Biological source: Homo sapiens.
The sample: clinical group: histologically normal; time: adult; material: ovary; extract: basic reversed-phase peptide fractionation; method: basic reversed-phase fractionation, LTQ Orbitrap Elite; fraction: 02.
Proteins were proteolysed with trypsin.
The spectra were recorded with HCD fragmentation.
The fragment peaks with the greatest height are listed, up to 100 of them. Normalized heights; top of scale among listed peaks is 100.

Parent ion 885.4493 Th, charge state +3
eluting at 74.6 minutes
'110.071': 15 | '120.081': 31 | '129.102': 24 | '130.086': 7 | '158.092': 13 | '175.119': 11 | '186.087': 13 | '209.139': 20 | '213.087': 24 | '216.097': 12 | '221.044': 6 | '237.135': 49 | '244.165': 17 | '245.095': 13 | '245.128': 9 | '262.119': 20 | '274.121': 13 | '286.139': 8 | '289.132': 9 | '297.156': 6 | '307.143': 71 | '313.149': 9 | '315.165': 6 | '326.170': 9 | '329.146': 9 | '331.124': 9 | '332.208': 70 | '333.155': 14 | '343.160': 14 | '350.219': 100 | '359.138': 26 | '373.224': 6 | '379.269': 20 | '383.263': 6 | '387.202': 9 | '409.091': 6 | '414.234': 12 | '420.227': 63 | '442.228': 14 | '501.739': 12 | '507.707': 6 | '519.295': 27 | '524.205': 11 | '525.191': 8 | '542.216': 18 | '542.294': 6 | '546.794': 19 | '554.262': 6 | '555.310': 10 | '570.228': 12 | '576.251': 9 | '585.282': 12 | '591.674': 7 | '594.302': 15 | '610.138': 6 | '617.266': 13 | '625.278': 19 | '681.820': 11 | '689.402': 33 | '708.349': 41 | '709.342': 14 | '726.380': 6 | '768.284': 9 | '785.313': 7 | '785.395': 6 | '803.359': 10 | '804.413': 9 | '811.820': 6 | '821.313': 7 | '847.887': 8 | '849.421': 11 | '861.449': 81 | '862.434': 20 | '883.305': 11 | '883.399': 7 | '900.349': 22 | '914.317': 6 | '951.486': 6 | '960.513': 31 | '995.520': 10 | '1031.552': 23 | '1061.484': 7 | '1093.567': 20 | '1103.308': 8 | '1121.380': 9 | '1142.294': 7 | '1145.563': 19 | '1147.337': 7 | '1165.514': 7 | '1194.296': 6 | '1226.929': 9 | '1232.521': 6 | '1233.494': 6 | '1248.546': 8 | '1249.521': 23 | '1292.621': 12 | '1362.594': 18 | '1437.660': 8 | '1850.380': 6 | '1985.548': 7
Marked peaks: no assignments
Interpretation: none found